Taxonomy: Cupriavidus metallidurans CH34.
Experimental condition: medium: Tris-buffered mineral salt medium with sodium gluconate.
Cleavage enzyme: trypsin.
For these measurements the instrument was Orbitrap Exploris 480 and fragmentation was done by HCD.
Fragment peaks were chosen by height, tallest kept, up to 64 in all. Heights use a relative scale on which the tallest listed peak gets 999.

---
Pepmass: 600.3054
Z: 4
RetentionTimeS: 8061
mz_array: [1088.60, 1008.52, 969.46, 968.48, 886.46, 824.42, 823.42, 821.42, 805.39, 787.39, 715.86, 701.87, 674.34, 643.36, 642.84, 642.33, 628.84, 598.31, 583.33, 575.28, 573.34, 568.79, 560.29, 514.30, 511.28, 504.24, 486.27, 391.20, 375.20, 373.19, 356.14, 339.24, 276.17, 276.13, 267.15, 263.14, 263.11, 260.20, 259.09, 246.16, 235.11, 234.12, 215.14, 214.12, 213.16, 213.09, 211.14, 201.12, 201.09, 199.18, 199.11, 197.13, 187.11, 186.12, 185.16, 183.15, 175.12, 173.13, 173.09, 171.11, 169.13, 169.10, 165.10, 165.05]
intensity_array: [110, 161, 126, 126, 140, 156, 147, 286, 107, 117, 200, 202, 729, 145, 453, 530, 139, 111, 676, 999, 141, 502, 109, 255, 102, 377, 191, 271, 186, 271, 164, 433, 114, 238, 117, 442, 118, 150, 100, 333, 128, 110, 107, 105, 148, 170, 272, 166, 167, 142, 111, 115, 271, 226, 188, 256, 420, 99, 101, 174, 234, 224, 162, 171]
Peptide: FQGKPEHVVNFFFFVAEEAR
Probability: 0.99
Mods: none
Chemical formula: C115H160N28O29
Theoretical neutral mass: 2397.1906 Da
Cleavages seen: 11 of 19
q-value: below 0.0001
Source protein: Glutamate synthase [NADPH] large chain (gltB, Q1LI91)
Residues: 1247-1266
Measured neutral mass: 2397.192 Da
Order not shown by the fragments: F1-Q2, G3-N10
Annotated peaks: y1 = 175.12; y2 = 246.16; b2 = 276.13; y3 = 375.20; y4 = 504.24; b10^2 = 568.79; y5 = 575.28; b11^2 = 642.33; y6 = 674.34; b12^2 = 715.86; y7 = 821.42; y8 = 968.48